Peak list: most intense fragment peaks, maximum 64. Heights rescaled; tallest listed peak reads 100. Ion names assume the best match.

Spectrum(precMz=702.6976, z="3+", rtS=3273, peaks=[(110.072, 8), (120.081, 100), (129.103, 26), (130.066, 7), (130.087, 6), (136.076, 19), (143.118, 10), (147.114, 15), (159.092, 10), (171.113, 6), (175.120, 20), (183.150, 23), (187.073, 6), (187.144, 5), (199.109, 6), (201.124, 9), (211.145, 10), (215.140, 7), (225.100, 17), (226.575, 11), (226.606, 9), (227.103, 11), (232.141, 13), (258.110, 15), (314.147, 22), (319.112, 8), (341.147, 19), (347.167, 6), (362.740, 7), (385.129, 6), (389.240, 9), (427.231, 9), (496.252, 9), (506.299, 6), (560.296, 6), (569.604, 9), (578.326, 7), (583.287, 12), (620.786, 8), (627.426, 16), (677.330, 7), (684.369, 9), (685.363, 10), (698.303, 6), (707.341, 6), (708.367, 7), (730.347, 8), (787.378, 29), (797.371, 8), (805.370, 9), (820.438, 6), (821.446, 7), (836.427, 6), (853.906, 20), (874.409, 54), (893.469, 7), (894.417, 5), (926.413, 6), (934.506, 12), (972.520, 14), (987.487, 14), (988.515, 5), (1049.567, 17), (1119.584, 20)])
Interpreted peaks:
| m/z | ion |
|---|---|
| 120.081 | Imm-F |
| 136.076 | Imm-Y |
| 175.120 | y1 |
| 496.252 | y4 |
| 506.299 | b4 |
| 560.296 | b11(2+) |
| 583.287 | y5 |
| 730.347 | y6 |
| 787.378 | y7 |
| 874.409 | y8 |
| 972.520 | b10 |
| 987.487 | y9 |
| 1119.584 | b11 |
Best hit: KLYTPPAGSGFISGFSSFSR [0.90]
Modified residues: none; Calculated monoisotopic mass: 2105.0582 Da; Residues whose order the peaks leave open: K1-T4, P5-G10, S17-S19

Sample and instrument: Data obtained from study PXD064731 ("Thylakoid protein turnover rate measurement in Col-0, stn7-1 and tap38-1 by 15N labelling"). Sample source (organism): Arabidopsis thaliana. Experimental condition: strain: Col-0; genotype: wild type; treatment: 15N metabolic labelling. The protein sample was treated with trypsin for digestion. Spectra were acquired by HCD fragmentation; the instrument was Orbitrap Exploris 240.